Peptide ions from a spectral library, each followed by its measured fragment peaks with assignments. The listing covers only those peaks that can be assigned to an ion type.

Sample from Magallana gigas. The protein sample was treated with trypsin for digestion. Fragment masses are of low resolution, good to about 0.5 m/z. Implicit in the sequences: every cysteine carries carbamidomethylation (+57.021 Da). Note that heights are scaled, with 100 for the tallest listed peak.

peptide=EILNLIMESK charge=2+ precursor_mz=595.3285
215.21 6 a2
234.12 12 y2
243.10 9 b2
345.24 11 y3-H2O
363.26 30 y3
452.34 24 b4-H2O
474.39 28 y8²⁺
476.16 5 y4-H2O
494.21 100 y4
495.18 14 y4+i
565.33 77 b5-H2O
583.34 10 b5
584.22 4 b5+i
586.23 30 prec-H2O²⁺
607.29 69 y5
608.34 22 y5+i
678.38 60 b6-H2O
679.47 22 b6-H2O+i
696.36 6 b6
720.37 38 y6
721.42 11 y6+i
809.42 15 b7-H2O
810.49 9 b7-H2O+i
827.49 6 b7
834.43 38 y7
835.43 17 y7+i
938.51 6 b8-H2O
939.47 7 b8-NH3
947.48 28 y8
948.49 14 y8+i
1025.60 5 b9-H2O
Est. probability: 99%